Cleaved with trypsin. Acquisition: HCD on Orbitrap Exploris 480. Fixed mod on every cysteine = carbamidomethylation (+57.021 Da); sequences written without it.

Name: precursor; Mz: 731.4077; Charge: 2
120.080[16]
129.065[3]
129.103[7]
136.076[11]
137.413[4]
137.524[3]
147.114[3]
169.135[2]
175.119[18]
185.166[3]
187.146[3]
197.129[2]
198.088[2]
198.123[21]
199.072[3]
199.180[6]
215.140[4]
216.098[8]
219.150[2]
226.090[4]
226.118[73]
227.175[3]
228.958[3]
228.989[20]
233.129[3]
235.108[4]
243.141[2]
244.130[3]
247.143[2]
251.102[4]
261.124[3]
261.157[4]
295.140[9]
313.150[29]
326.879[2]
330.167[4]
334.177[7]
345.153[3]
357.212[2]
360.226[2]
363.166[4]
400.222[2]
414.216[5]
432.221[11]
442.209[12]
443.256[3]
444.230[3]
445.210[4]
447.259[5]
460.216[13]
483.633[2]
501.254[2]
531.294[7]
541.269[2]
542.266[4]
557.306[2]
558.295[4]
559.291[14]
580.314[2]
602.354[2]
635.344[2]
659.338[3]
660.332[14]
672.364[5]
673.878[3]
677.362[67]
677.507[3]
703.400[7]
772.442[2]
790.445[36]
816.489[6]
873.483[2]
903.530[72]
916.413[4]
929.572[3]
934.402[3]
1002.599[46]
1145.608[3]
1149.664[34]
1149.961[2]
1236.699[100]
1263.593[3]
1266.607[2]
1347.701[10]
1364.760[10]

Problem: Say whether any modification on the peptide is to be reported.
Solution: Nope.

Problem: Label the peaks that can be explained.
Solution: imm(F) = 120.080, imm(Y) = 136.076, y1 = 175.119, internal QS-H2O = 198.088, a2 = 198.123, internal II-CO = 199.180, internal QS = 216.098, internal FV-CO = 219.150, b2 = 226.118, internal II = 227.175, internal PY-CO = 233.129, internal SF = 235.108, internal FV = 247.143, internal PY = 261.124, b3-H2O = 295.140, b3 = 313.150, internal SFV = 334.177, internal QSF-H2O = 345.153, internal FVI = 360.226, internal QSF = 363.166, y3-NH3 = 400.222, a4 = 432.221, b4-H2O = 442.209, internal SFVI = 447.259, b4 = 460.216, a5 = 531.294, b5-NH3 = 542.266, b5 = 559.291, y4 = 580.314, y5-NH3 = 660.332, y11-H2O²⁺ = 673.878, y5 = 677.362, y6-H2O = 772.442, y6 = 790.445, y7 = 903.530, y8 = 1002.599, y9 = 1149.664, y10 = 1236.699, y11 = 1364.760

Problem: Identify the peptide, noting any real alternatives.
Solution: PQSFVIIPYLER 0.99